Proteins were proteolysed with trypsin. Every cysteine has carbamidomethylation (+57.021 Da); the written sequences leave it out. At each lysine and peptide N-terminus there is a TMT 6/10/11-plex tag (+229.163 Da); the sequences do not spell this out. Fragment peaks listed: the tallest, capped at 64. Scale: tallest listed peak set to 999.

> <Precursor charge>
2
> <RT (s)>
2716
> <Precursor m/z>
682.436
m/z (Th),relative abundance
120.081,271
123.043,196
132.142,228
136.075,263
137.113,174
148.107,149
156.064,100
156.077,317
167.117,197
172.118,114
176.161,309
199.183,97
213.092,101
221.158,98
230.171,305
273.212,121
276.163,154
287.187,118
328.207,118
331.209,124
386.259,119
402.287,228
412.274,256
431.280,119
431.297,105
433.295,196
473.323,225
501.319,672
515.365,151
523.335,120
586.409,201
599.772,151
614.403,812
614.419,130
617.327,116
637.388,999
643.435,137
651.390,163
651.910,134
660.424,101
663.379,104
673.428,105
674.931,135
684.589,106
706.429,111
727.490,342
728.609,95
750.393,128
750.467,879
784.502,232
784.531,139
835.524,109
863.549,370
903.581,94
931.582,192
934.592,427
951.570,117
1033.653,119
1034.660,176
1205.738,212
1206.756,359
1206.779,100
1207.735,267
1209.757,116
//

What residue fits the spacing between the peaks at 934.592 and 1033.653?
A gap of 99.061 fits valine (V), residue mass 99.068.

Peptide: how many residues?
The peptide has 9 residues.

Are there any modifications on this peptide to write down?
The answer is no.

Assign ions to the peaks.
433.295 is y2, 637.388 is y4, 750.467 is y5, 863.549 is y6, 934.592 is y7, 1033.653 is y8, 501.319 is b3, 614.403 is b4, 727.490 is b5, 784.502 is b6, 931.582 is b7, 412.274 is b2-H2O, 402.287 is a2, 473.323 is a3, 586.409 is a4, 903.581 is a7, 673.428 is precursor-H2O++, 120.081 is imm. F, 230.171 is intact tag

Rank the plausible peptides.
  TVAIIGFGK (99%)

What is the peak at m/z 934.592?
The m/z 934.592 peak is y7, meaning the last 7 residues (AIIGFGK), charge 1+.

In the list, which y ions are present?
y2, y4, y5, y6, y7 and y8.

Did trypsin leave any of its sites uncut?
The peptide contains none.

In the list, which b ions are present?
b3, b4, b5, b6 and b7.